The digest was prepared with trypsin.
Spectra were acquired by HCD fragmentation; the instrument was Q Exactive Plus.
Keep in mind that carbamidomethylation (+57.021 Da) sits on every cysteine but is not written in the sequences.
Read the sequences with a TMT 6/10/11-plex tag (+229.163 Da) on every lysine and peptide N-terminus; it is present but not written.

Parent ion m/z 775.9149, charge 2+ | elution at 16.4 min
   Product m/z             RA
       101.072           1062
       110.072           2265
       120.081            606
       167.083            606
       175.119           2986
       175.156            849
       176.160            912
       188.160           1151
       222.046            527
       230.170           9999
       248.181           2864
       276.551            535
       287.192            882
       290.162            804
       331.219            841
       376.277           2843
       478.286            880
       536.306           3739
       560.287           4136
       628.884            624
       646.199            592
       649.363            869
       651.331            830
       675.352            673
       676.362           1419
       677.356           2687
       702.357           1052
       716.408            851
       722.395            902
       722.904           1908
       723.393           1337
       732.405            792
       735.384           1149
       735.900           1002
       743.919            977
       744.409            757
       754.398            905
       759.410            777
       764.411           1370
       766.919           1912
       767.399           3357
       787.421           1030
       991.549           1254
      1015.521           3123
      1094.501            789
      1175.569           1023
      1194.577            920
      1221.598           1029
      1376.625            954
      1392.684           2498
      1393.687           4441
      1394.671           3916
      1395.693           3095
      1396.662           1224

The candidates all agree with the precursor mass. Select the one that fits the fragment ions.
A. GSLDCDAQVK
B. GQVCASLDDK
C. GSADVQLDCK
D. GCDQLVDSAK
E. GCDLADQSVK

GSADVQLDCK (C). Matches among the b and y ions: 3 for A, 3 for B, 10 for C, 4 for D and 3 for E.

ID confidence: 0.99
Labelled peaks: 376.277 y(1); 536.306 y(2); 651.331 y(3); 764.411 y(4); 991.549 y(6); 287.192 b(1); 560.287 b(4); 787.421 b(6); 1015.521 b(8); 1175.569 b(9); 766.919 p-H2O++; 767.399 p-NH3++; 101.072 immonium Q; 230.170 tag ion